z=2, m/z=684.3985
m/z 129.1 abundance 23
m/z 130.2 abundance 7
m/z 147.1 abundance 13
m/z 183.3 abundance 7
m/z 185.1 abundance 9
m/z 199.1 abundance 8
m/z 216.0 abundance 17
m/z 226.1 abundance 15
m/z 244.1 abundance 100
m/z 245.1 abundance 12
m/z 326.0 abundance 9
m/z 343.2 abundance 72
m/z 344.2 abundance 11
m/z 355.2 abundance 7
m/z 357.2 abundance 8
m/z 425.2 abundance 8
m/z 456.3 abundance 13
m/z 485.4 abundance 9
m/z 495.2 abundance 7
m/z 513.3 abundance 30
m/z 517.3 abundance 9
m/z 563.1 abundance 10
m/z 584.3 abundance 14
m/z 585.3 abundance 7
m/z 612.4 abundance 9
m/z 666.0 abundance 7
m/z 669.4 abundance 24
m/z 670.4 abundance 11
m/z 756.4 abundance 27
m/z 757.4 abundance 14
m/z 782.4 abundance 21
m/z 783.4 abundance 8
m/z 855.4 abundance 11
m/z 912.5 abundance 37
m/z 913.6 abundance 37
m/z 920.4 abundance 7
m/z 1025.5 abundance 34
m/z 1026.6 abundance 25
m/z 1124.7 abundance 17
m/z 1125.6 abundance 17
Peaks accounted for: 147.1 y1 +K; 357.2 y3 +LP; 485.4 y4 +K; 756.4 y7 +GDV; 855.4 y8 +V; 912.5 y9 +G; 1025.5 y10 +L; 1124.7 y11 +V; 343.2 b3 +NEV; 456.3 b4 +L; 513.3 b5 +G; 612.4 b6 +V; 669.4 b7 +G; 129.1 y1-H2O; 226.1 b2-H2O; 326.0 b3-NH3; 495.2 b5-H2O; 216.0 a2; 244.1 b2 or y2; 563.1 y11++ or b11++; 584.3 y5 or a6; 670.4 b7 iso1; 757.4 y7 iso1; 1026.6 y10 iso1
Sequence: NEVLGVGDVKLPK
ID confidence: 0.99
Alternatives: nothing close
Formula: C61H106N16O19; Mass error: +0.3 ppm; Matched intensity: 75%; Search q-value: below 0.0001; Source protein: Testin (tes, Q7ZXE9); Location: 184-196; Protein's organism: Xenopus laevis; Stretches of unproven order: N1-E2, D8-V9, L11-P12

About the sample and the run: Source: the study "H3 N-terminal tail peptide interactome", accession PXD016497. The sample material stems from Xenopus laevis. Experimental condition: material: egg extract; extract: biotinylated H3.3 N-terminal tail peptide pull-down, streptavidin beads. The protein sample was treated with trypsin for digestion. The fragmentation method was HCD, and the measurements were made on Orbitrap Fusion. MS2 resolution: low (0.5 m/z tolerance).